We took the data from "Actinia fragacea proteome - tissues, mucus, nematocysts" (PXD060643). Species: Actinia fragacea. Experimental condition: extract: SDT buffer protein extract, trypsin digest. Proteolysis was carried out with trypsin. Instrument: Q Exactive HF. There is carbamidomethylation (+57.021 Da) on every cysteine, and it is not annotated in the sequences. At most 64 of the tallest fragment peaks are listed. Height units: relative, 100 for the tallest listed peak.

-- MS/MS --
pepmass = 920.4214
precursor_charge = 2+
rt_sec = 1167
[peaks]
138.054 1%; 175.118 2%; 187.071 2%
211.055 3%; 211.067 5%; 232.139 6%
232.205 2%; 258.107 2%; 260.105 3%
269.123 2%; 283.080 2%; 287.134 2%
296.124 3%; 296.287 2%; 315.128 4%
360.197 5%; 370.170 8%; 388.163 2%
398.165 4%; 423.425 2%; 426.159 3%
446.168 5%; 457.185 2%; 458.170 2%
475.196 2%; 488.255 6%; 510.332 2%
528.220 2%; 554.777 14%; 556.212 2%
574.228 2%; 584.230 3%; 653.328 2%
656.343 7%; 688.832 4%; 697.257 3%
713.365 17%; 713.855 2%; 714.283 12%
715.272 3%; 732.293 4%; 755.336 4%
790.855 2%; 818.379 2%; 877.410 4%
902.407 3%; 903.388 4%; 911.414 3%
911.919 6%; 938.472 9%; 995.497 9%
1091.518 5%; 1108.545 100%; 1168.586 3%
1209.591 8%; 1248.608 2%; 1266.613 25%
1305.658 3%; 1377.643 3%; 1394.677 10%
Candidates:
- GEAGMQGTP[Oxidation]GPQGPAGAQGR (prob. 99%)
Mass error: -2.6 ppm | Backbone bonds with an ion: 15 of 19 | Residues the ladder does not order: G1-E2, P11-Q12, P14-A15, G16-A17
Ions assigned: y1 (175.118), b2 (187.071), y2 (232.139), b3 (258.107), internal MQ (260.105), a4 (287.134), b4 (315.128), y3 (360.197), internal AGMQ (388.163), b5 (446.168), y5 (488.255), y12^2 (554.777), b6-H2O (556.212), b6 (574.228), y7 (656.343), y15-H2O^2 (688.832), y8 (713.365), b8-H2O (714.283), b8-NH3 (715.272), b8 (732.293), y18-H2O^2 (818.379), parent-H2O^2 (911.414), parent-H2O^2 isotope (911.919), y10 (938.472), y11 (995.497), y12-NH3 (1091.518), y12 (1108.545), y13 (1209.591), y14-H2O (1248.608), y14 (1266.613), y15-NH3 (1377.643), y15 (1394.677)